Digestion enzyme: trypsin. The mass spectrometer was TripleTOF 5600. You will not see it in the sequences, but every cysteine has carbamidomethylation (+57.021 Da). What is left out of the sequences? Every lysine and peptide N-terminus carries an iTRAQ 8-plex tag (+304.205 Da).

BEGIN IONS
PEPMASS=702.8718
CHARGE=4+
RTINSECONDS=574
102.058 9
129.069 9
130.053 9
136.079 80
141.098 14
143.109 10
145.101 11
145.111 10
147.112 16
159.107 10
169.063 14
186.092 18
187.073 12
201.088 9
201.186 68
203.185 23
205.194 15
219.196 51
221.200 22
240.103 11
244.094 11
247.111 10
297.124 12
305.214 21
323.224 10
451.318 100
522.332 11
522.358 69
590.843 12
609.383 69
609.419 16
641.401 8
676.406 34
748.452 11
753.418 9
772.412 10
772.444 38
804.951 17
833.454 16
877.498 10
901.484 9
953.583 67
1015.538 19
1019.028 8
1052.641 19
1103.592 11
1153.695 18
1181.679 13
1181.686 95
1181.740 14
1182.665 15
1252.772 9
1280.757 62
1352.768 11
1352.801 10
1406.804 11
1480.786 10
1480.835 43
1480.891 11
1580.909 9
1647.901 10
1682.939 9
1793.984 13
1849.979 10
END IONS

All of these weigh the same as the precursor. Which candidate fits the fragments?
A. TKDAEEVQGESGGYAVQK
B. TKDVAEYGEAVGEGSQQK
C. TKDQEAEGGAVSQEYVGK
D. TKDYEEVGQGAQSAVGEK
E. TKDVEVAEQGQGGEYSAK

Choice E (TKDVEVAEQGQGGEYSAK). Matched ions (b and y): 2 for A, 3 for B, 2 for C, 2 for D and 16 for E.

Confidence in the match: 99%
Peak assignments:
ion	m/z
y(1)	451.318
b(5)	1181.686
imm. Y	136.079
y(2)	522.358
y(3)	609.383
b(3)	953.583
b(6)	1280.757
b(8)	1480.835
y(4)	772.444
b(7)++	676.406
y(7)	1015.538
b(4)	1052.641
a(5)	1153.695
b(9)++	804.951
b(10)++	833.454
b(11)	1793.984
b(10)-H2O	1647.901
y(5)	901.484
b(14)++	1019.028